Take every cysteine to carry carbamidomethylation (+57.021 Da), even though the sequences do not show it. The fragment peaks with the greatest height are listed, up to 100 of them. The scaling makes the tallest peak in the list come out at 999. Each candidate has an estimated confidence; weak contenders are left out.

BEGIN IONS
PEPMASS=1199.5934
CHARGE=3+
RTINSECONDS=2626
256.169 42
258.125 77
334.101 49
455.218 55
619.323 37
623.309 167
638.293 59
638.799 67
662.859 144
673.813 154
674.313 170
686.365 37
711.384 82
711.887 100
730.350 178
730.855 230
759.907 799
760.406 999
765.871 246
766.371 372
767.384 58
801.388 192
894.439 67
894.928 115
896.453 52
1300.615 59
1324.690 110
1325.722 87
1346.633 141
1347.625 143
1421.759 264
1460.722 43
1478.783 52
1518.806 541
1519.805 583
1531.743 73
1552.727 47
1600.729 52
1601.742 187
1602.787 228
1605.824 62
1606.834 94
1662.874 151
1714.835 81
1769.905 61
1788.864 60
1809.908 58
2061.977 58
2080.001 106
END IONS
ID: LPEDPAPPEDVDALAAWFGSPPPPDEAALLELEK, 0.90
Mods: none; Elemental formula: C165H246N36O54; Monoisotopic mass: 3595.7610 Da; Precursor mass error: -0.7 ppm; Matched intensity: 61%; Backbone bonds with an ion: 10 of 33; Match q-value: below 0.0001; Order not fixed by the main ion series: L1-D4, P5-A6, P7-A13, L14-A16, P23-K34
Ion assignments:
256.169,internal-ALA
455.218,b(4)
623.309,b(6)
662.859,y(12)^2
711.384,y(13)^2
711.887,y(13)^2 M+1
759.907,y(14)^2
760.406,y(14)^2 M+1
896.453,y(17)-18^2
1324.690,y(12)
1346.633,b(13)
1347.625,b(13) M+1
1421.759,y(13)
1518.806,y(14)
1519.805,y(14) M+1
1601.742,b(16)
1605.824,y(15)
1606.834,y(15) M+1
1662.874,y(16)
1809.908,y(17)

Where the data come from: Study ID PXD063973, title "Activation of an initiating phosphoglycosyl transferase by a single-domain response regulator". The material is from Myxococcus xanthus DK 1622. The sample: strain: DK1622 background; material: cells. Peptides were generated by digestion with trypsin. Note that the data were acquired on Orbitrap Exploris 480 with HCD fragmentation.